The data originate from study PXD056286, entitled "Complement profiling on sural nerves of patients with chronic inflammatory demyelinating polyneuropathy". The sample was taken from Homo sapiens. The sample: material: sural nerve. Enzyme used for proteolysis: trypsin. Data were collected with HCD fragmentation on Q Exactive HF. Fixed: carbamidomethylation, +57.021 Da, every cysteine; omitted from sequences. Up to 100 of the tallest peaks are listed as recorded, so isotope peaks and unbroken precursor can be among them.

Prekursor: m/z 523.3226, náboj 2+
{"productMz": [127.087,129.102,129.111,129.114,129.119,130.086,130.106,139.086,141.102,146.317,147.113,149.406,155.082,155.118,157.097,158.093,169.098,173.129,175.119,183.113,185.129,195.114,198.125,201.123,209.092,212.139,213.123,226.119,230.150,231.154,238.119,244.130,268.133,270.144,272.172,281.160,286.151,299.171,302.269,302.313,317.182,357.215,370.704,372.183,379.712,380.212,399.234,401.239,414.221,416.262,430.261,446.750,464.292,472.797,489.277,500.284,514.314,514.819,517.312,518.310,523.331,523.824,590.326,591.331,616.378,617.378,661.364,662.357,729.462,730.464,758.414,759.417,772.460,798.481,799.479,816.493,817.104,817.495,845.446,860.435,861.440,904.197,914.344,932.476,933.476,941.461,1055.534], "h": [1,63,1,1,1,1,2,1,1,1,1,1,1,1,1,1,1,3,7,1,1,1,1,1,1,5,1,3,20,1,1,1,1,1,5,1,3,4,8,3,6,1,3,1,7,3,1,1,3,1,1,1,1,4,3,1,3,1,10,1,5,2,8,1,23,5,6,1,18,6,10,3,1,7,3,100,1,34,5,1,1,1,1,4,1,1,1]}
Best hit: TKSIVTLQR - 99%
Elemental formula: C45H84N14O14 | Theoretical neutral mass: 1044.6291 Da | Explained intensity: 60% | Bond coverage: 7 of 8 | Source protein: Myelin P2 protein (PMP2, P02689) | Protein positions: 81-89 | Taxon: Homo sapiens | Residues whose order the peaks leave open: L7-Q8
Peak labels:
mz,ion
175.12,y1 +R
416.26,y3 +LQ
517.31,y4 +T
616.38,y5 +V
729.46,y6 +I
816.49,y7 +S
472.80,y8 2+ +K
230.15,b2 +TK
317.18,b3 +S
430.26,b4 +I
158.09,y1-NH3
286.15,y2-NH3
399.23,y3-NH3
500.28,y4-NH3
798.48,y7-H2O
212.14,b2-H2O
213.12,b2-NH3
299.17,b3-H2O
514.31,parent-H2O 2+
173.13,internal SI-CO
183.11,internal SI-H2O
201.12,internal SI
401.24,internal SIVT
129.11,imm(R)
231.15,b2 M+1
514.82,parent-H2O 2+ M+1
617.38,y5 M+1
730.46,y6 M+1
799.48,y7-H2O M+1
817.50,y7 M+1